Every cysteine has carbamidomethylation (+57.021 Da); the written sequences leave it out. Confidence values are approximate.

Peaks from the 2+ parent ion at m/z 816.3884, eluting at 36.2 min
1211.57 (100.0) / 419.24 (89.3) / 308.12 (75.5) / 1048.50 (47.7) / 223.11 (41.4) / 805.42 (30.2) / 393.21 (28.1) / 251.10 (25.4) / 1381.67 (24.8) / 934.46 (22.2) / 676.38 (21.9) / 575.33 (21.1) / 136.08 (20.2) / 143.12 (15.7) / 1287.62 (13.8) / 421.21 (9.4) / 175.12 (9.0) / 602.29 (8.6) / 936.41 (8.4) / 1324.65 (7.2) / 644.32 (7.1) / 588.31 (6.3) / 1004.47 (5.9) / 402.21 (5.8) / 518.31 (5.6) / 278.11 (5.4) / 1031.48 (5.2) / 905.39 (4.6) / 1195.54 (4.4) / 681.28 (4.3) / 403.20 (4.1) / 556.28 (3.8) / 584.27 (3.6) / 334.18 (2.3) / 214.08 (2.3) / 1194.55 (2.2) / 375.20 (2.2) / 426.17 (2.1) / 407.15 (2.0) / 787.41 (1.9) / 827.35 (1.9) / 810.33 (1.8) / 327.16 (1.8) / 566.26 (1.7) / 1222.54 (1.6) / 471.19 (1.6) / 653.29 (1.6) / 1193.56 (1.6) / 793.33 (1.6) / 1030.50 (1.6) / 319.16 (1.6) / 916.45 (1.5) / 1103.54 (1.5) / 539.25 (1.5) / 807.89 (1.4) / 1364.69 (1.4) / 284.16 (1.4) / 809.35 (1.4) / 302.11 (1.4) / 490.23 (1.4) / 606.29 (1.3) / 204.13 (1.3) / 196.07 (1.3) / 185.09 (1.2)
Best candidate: SYGIYNEETGVPFR (99%)
Modifications: none
Calculated mass: 1630.7627 Da
Protein: thioredoxin-dependent peroxiredoxin (NEZAVI_LOCUS12625, A0A9P0HLF2)
Position in protein: 112-125
Residues the ladder does not order: S1-Y2, P12-F13
Peak assignments:
1211.57 (100.0) (y10) / 419.24 (89.3) (y3) / 308.12 (75.5) (b3) / 1048.50 (47.7) (y9) / 223.11 (41.4) (a2) / 805.42 (30.2) (y7) / 393.21 (28.1) (a4) / 251.10 (25.4) (b2) / 1381.67 (24.8) (y12) / 934.46 (22.2) (y8) / 676.38 (21.9) (y6) / 575.33 (21.1) (y5) / 136.08 (20.2) (imm(Y)) / 143.12 (15.7) (unknown) / 1287.62 (13.8) (unknown) / 421.21 (9.4) (b4) / 175.12 (9.0) (y1) / 602.29 (8.6) (unknown) / 936.41 (8.4) (unknown) / 1324.65 (7.2) (y11) / 644.32 (7.1) (unknown) / 588.31 (6.3) (unknown) / 1004.47 (5.9) (unknown) / 402.21 (5.8) (y3-NH3) / 518.31 (5.6) (y4) / 278.11 (5.4) (YN internal) / 1031.48 (5.2) (y9-NH3) / 905.39 (4.6) (unknown) / 1195.54 (4.4) (unknown) / 681.28 (4.3) (b6-NH3) / 403.20 (4.1) (b4-H2O) / 556.28 (3.8) (a5) / 584.27 (3.6) (b5) / 334.18 (2.3) (YGI internal) / 214.08 (2.3) (unknown) / 1194.55 (2.2) (y10-H2O isotope) / 375.20 (2.2) (unknown) / 426.17 (2.1) (unknown) / 407.15 (2.0) (YNE internal) / 787.41 (1.9) (y7-H2O) / 827.35 (1.9) (b7) / 810.33 (1.8) (b7-NH3) / 327.16 (1.8) (unknown) / 566.26 (1.7) (b5-H2O) / 1222.54 (1.6) (unknown) / 471.19 (1.6) (unknown) / 653.29 (1.6) (unknown) / 1193.56 (1.6) (y10-H2O) / 793.33 (1.6) (unknown) / 1030.50 (1.6) (y9-H2O) / 319.16 (1.6) (unknown) / 916.45 (1.5) (y8-H2O) / 1103.54 (1.5) (unknown) / 539.25 (1.5) (unknown) / 807.89 (1.4) (unknown) / 1364.69 (1.4) (unknown) / 284.16 (1.4) (unknown) / 809.35 (1.4) (b7-H2O) / 302.11 (1.4) (unknown) / 490.23 (1.4) (unknown) / 606.29 (1.3) (y10^2+) / 204.13 (1.3) (unknown) / 196.07 (1.3) (unknown) / 185.09 (1.2) (unknown)
Likely also present: GSSLPSVVSSEPWDGK (2+, m/z 816.40): y2 204.13, y3 319.16, y5 602.29, y8 905.39, y10 1103.54, y12 1287.62

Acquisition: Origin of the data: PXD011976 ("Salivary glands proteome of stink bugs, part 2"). Derived from Nezara viridula. Salivary gland proteomes of two phytophagous stink bugs, the invasive brown marmorated stink bug and the native southern green stink bug, were characterised by LC-MS/MS to compare salivary protein functions relevant to plant-insect interactions. This part of the dataset holds the southern green stink bug sample. The sample: material: salivary glands; sex and stage: mature female; extract: soluble protein extract, trypsin digest. Digestion enzyme: trypsin. Recorded on Q Exactive Plus.